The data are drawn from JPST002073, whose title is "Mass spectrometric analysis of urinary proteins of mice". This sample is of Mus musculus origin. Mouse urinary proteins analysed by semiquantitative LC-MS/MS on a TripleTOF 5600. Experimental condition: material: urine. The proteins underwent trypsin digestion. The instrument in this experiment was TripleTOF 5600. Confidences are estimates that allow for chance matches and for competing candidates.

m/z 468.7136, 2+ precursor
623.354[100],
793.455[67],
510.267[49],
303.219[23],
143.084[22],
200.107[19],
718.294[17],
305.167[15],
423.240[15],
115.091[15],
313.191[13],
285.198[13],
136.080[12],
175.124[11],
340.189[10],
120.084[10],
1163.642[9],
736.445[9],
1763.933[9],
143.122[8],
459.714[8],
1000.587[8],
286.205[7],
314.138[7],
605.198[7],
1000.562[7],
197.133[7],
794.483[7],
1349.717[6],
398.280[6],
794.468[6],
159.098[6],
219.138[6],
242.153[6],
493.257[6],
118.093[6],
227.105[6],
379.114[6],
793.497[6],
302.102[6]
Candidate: MC(+57.02)SPELTV 0.90
Modifications: carbamidomethylation on C2
Calculated mass: 935.4092 Da
Error: +3.6 ppm
Share of listed intensity explained: 8%
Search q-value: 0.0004
From protein: Collagen, type VI, alpha 3 (Col6a3, J3QQ16)
Position in protein: 2670-2677
What each peak is: y2 (219.138), b3 (379.114), b5 (605.198), b6 (718.294), prec-H2O^2 (459.714)